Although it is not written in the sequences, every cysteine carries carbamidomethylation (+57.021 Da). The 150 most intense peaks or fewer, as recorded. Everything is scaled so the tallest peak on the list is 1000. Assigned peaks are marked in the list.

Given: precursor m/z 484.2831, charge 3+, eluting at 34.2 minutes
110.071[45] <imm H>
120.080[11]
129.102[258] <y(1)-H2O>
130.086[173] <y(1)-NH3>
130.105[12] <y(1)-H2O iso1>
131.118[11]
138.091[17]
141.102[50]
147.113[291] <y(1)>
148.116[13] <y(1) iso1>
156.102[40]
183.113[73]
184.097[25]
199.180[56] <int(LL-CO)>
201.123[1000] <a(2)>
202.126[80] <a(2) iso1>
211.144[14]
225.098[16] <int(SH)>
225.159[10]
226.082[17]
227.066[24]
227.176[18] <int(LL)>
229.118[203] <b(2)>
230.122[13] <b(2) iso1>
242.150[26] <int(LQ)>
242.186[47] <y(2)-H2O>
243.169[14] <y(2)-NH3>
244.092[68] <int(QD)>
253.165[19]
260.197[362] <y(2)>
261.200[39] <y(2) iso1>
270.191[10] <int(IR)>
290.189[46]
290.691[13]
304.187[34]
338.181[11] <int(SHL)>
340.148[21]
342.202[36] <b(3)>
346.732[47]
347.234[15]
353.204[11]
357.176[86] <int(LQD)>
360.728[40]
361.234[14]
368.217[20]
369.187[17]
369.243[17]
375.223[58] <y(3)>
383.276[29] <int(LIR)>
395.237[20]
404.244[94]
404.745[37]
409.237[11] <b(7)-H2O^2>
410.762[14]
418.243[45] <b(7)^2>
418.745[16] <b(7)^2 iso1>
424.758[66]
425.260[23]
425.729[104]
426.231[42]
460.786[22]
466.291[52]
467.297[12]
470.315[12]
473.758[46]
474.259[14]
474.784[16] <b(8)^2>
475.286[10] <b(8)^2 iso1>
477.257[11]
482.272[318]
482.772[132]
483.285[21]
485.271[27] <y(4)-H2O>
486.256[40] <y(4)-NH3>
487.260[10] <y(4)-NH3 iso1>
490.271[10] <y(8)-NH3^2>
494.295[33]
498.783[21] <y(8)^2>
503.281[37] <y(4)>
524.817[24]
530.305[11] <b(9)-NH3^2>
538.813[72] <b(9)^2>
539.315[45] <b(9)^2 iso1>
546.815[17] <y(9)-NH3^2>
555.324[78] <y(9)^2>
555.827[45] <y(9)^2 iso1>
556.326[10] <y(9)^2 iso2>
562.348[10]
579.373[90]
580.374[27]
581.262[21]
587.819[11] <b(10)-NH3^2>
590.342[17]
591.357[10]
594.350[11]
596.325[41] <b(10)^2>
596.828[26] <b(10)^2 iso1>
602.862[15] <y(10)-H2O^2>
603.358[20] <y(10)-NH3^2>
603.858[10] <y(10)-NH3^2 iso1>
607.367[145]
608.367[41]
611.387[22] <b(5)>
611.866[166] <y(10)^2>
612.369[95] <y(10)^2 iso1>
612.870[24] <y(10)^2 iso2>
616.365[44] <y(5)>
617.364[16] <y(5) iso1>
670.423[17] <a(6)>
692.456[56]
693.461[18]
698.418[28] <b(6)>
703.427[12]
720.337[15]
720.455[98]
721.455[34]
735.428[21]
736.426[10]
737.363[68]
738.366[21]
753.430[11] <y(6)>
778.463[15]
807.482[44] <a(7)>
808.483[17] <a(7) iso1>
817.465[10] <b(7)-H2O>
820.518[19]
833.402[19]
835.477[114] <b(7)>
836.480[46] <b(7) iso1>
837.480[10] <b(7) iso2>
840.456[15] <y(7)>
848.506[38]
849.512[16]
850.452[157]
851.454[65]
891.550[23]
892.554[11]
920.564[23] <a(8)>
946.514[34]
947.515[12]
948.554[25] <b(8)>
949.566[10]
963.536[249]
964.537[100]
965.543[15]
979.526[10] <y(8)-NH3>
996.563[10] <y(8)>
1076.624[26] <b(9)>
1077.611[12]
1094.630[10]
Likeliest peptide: DLLIRSHLQDLK (prob. 0.99)
Formula: C64H111N19O19; Monoisotopic mass: 1449.8304 Da; Precursor error: -2.0 ppm; Residues the ladder does not order: D1-L2

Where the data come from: Sample details: run type: standard. Fragmentation was carried out by HCD. No biological sample was used; the peptides were synthesised.